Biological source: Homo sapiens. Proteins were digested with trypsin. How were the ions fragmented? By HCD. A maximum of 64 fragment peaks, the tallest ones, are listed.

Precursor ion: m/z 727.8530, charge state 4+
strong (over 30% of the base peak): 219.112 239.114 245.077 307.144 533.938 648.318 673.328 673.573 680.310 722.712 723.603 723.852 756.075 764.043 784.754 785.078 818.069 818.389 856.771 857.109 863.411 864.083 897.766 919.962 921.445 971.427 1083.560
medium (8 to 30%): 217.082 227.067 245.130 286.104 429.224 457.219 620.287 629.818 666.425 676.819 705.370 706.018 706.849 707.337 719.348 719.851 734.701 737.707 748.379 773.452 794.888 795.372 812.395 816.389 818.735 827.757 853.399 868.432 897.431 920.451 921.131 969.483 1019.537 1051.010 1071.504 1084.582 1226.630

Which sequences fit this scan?
AFTHYSTYVLHERAHTGEKPFEC(+57.02)K
How sure: confident, 99%

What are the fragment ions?
307.144 (y2), 680.310 (y5), 794.888 (y13^2), 863.411 (y14^2), 919.962 (y15^2), 969.483 (y16^2), 734.701 (y18^3), 818.069 (y20^3), 897.431 (y22^3), 673.328 (y22^4), 219.112 (b2), 457.219 (b4), 620.287 (b5), 971.427 (b8), 1051.010 (b18^2), 921.445 (b23^3), 429.224 (a4), 723.603 (precursor-NH3^4), 673.573 (y22^4 iso1), 723.852 (precursor-NH3^4 iso1), 897.766 (y22^3 iso1)